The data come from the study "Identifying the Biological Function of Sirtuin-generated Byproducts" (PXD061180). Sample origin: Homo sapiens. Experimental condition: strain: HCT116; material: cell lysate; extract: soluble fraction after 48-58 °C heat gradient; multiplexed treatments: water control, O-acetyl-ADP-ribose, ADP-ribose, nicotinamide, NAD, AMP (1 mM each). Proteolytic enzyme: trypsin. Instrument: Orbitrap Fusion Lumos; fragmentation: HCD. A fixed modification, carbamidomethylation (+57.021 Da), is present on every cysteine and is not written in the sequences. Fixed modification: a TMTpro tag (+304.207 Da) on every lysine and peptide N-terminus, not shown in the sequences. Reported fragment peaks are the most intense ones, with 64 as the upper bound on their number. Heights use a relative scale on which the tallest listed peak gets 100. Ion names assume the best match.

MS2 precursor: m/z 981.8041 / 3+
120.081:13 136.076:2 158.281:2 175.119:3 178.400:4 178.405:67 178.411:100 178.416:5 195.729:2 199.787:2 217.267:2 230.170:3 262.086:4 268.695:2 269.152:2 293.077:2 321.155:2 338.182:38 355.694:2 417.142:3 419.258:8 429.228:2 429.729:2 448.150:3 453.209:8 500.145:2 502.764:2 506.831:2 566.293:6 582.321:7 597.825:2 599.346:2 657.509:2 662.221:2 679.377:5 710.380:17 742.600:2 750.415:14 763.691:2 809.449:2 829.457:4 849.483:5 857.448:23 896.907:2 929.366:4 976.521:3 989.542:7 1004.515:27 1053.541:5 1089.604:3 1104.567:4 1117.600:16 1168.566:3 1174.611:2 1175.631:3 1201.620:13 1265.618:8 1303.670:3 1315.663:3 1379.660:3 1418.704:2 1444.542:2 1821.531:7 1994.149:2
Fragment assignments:
- 175.119: y1 +R
- 338.182: y2 +Y
- 453.209: y3 +D
- 566.293: y4 +L
- 679.377: y5 +L
- 750.415: y6 +A
- 849.483: y7 +V
- 1053.541: y9 +GM[+15.9949]
- 1168.566: y10 +D
- 1265.618: y11 +P
- 1379.660: y12 +N
- 419.258: b1 +N
- 582.321: b2 +Y
- 710.380: b3 +Q
- 857.448: b4 +F
- 1004.515: b5 +F
- 1117.600: b6 +I
- 1174.611: b7 +G
- 1303.670: b8 +E
- 321.155: y2-NH3
- 989.542: y9-CH4SO
- 1104.567: y10-CH4SO
- 1201.620: y11-CH4SO
- 1315.663: y12-CH4SO
- 829.457: a4
- 976.521: a5
- 1089.604: a6
- 262.086: int. NM[+15.9949]
- 417.142: int. PDGM[+15.9949]
- 448.150: int. GENM[+15.9949]
- 120.081: Imm-F
- 136.076: Imm-Y
Plausible peptides:
1. NYQFFIGENM[+15.9949]NPDGM[+15.9949]VALLDYR: 0.99
Elemental formula: C125[13C]7H196N30[15N]2O40S2 | Theoretical neutral mass: 2942.3904 Da | Precursor mass error: +0.0 ppm | Intensity explained: 52% | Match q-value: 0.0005 | Protein match: Translationally-controlled tumor protein (TPT1, P13693) | Residues: 131-152 | Taxon: Homo sapiens | Precursor neutral mass: 2942.390 Da